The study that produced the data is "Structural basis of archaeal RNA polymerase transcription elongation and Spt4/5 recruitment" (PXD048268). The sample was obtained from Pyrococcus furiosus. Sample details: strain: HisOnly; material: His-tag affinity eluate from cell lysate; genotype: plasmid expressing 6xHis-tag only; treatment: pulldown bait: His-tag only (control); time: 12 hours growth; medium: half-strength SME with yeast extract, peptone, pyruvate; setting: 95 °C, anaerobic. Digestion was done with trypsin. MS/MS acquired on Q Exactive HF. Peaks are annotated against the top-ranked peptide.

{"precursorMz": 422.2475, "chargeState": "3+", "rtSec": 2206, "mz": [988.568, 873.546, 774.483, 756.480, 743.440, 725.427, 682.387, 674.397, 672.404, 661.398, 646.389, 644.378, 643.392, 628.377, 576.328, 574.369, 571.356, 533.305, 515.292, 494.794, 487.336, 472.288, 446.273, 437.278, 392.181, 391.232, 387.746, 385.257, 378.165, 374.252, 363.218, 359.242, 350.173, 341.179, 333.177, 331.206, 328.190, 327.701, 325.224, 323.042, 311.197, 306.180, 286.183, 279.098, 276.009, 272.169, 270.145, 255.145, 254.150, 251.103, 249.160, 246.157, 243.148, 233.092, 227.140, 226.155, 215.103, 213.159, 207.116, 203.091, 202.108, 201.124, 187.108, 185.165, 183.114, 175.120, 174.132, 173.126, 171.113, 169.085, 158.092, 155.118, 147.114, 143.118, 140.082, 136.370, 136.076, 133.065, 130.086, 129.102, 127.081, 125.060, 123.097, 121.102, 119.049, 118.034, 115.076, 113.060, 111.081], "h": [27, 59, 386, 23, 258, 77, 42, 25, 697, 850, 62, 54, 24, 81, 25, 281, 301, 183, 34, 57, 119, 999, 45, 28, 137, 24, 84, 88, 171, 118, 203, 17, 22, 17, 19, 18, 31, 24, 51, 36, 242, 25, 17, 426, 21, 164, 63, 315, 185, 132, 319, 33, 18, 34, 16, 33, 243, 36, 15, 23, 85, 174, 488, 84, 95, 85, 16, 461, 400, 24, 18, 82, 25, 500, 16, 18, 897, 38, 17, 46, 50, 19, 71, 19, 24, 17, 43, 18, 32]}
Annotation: y_1 147.11, y_3 374.25, y_4 487.34, y_5 574.37, y_6 661.40, y_6²⁺ 331.21, y_7 774.48, y_7²⁺ 387.75, y_8 873.55, y_8²⁺ 437.28, y_9 988.57, y_9²⁺ 494.79, y_10²⁺ 576.33, b_3 392.18, y_1-H2O 129.10, y_1-NH3 130.09, y_2-NH3 286.18, y_6-H2O 643.39, y_6-NH3 644.38, y_7-H2O 756.48, a_2 249.16, internal DVL 328.19, internal YDV 378.17, imm(Y) 136.08
Proposed peptide: IYDVLSSLARK (99%)
Modified residues: none
Formula: C57H97N15O17
Calculated mass: 1263.7187 Da
Precursor mass error: +1.6 ppm
Matched intensity: 32%
Source protein: HTH-type sugar sensing transcriptional regulator TrmBL1 (trmBL1, Q8U4G4)
Position in protein: 48-58
Organism: Pyrococcus furiosus
Stretches of unproven order: A9-R10